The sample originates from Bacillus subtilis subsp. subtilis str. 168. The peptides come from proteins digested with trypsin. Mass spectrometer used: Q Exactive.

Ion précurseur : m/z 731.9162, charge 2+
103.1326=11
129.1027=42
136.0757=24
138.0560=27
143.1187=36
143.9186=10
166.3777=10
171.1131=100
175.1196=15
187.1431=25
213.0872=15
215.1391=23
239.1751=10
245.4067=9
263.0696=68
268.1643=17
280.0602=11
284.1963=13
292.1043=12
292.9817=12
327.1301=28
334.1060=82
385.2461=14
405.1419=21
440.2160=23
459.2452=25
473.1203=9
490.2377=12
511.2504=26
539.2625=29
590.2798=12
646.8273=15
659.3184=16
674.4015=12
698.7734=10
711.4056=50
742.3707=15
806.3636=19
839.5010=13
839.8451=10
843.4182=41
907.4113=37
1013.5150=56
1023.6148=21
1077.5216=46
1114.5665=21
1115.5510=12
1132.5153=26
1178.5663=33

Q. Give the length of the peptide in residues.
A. Length: 13 residues.

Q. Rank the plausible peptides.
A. DPNLAIKPPQLEK
ID confidence: 0.99

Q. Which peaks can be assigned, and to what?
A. [(129.10, "y1-H2O"), (213.09, "b2"), (327.13, "b3"), (440.22, "b4"), (511.25, "b5"), (674.40, "y12++"), (711.41, "y6"), (839.50, "y7"), (1023.61, "y9")]

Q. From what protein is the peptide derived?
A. Probable 6-phospho-beta-glucosidase (licH, P46320), residues 297 to 309.

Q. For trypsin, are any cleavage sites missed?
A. Zero.

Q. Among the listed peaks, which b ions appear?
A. b2, b3, b4 and b5.